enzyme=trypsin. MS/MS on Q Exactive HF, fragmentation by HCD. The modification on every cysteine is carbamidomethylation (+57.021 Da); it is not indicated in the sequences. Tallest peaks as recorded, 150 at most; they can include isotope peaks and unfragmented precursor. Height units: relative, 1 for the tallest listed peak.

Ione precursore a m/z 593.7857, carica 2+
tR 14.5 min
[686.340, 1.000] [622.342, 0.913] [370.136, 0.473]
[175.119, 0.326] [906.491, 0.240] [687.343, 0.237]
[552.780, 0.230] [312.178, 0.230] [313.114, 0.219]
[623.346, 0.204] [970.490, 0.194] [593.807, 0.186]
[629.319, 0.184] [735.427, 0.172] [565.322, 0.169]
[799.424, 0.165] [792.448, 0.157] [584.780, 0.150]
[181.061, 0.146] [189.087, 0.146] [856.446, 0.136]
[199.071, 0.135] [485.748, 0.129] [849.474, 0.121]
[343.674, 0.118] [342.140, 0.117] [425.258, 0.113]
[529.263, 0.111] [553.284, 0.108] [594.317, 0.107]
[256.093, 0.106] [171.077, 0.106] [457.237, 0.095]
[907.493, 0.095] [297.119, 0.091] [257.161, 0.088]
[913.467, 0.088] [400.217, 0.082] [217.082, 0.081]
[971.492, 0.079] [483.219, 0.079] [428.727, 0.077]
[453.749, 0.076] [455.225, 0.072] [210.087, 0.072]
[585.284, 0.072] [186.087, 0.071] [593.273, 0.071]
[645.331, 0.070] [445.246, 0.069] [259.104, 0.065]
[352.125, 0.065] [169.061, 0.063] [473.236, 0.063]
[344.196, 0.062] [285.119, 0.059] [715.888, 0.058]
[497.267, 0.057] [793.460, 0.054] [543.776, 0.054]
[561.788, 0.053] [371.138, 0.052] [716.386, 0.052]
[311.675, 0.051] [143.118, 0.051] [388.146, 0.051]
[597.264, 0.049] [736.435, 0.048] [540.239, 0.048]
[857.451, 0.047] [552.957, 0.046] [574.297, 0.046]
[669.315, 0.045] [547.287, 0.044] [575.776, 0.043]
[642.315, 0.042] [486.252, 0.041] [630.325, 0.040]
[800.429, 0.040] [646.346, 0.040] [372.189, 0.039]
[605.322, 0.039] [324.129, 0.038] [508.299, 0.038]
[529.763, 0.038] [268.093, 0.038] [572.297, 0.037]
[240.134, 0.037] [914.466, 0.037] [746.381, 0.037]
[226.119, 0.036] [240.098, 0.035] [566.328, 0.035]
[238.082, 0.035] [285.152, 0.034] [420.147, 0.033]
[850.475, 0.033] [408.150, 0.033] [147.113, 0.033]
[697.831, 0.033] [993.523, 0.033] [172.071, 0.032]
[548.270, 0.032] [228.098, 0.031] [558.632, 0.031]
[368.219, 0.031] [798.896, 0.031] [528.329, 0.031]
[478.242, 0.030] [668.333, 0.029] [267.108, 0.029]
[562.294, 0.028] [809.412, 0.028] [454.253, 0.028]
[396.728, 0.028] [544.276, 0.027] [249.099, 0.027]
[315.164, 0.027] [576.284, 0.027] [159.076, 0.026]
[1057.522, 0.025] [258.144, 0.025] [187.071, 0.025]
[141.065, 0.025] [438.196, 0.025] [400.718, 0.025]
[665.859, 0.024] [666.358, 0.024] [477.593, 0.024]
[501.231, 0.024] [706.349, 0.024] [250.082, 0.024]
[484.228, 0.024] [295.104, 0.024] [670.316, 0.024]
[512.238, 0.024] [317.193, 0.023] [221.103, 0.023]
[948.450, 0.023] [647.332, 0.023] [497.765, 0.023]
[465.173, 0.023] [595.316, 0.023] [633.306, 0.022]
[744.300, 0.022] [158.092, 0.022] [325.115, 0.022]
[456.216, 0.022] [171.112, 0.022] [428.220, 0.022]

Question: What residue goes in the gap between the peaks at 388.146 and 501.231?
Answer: Here the gap is 113.085, a match for leucine or isoleucine (L/I) with its residue mass of 113.084.

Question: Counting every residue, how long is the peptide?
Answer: Residue count: 12.

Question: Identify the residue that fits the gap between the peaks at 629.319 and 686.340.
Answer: The spacing of 57.021 matches glycine (G), whose residue mass is 57.021.

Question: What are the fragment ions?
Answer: int GL-CO 143.118 | y1-NH3 158.092 | int GL 171.112 | int GGG 172.071 | y1 175.119 | a2 189.087 | b2-H2O 199.071 | b2 217.082 | b3-H2O 256.093 | int SGGG 259.104 | y6-CH4SO++ 311.675 | y2 312.178 | b4-H2O 313.114 | y6++ 343.674 | y7-CH4SO++ 368.219 | b5-H2O 370.136 | b5-H2O iso1 371.138 | b5 388.146 | y8-CH4SO++ 396.728 | y7++ 400.217 | y7++ iso1 400.718 | y3 425.258 | y8++ 428.727 | y10-CH4SO++ 453.749 | y10-CH4SO++ iso1 454.253 | y9++ 457.237 | a6 473.236 | b6-H2O 483.219 | y10++ 485.748 | y10++ iso1 486.252 | y11-CH4SO++ 497.267 | y11-CH4SO++ iso1 497.765 | b6 501.231 | y4-CH4SO 508.299 | y11++ 529.263 | y11++ iso1 529.763 | b7-H2O 540.239 | parent-CH4SO++ 561.788 | parent-CH4SO++ iso1 562.294 | y5-CH4SO 565.322 | y5-CH4SO iso1 566.328 | y4 572.297 | parent-H2O++ 584.780 | parent-H2O++ iso1 585.284 | b8-H2O 597.264 | y6-CH4SO 622.342 | y6-CH4SO iso1 623.346 | y5 629.319 | y5 iso1 630.325 | y6-NH3 669.315 | y6-NH3 iso1 670.316 | y6 686.340 | y6 iso1 687.343 | y7-CH4SO 735.427 | y7-CH4SO iso1 736.435 | b9-H2O 744.300 | y8-CH4SO 792.448 | y7 799.424 | y7 iso1 800.429 | y9-CH4SO 849.474 | y9-CH4SO iso1 850.475 | y8 856.446 | y8 iso1 857.451 | y10-CH4SO 906.491 | y10-CH4SO iso1 907.493 | y9 913.467 | y9 iso1 914.466 | b11-CH4SO 948.450 | y10 970.490 | y10 iso1 971.492 | y11-CH4SO 993.523 | y11 1057.522

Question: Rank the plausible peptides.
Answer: ESGGGLGGM[Oxidation]LHR
Probability correct: 99%
Next best: none

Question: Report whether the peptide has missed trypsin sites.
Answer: None present.

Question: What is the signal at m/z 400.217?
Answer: Peak at m/z 400.217, assigned y7++: the last 7 residues (LGGMLHR), charge 2+.

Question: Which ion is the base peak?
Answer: m/z 686.340 is identified as y6, representing the last 6 residues (GGMLHR), charge 1+.